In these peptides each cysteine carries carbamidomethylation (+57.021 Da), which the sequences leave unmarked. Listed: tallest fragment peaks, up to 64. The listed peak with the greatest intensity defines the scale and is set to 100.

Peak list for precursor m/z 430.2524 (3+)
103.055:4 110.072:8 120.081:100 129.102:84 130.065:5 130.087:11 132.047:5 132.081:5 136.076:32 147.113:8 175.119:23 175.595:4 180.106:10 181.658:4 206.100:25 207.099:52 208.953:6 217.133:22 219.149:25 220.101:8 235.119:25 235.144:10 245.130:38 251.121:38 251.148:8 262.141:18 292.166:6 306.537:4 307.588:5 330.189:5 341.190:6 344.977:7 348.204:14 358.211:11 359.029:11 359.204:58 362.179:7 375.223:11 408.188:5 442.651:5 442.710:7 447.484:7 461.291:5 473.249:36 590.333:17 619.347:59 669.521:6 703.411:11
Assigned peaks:
m/z 175.119: y1
m/z 359.204: y3
m/z 180.106: y3(2+)
m/z 473.249: y4
m/z 348.204: b3
m/z 461.291: b4
m/z 590.333: b5
m/z 703.411: b6
m/z 341.190: y3-H2O
m/z 330.189: b3-H2O
m/z 110.072: immonium H
Shortlist: {"LPHLELLNPSR": "almost certain, 99%"}
Bond coverage: 7 of 10 | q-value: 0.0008 | Order not shown by the fragments: L1-H3, P9-S10

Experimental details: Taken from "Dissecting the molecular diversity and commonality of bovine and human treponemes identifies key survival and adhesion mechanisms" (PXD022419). Experimental condition: material: cell pellet. Proteolytic enzyme: trypsin. The measurements were made on Q Exactive.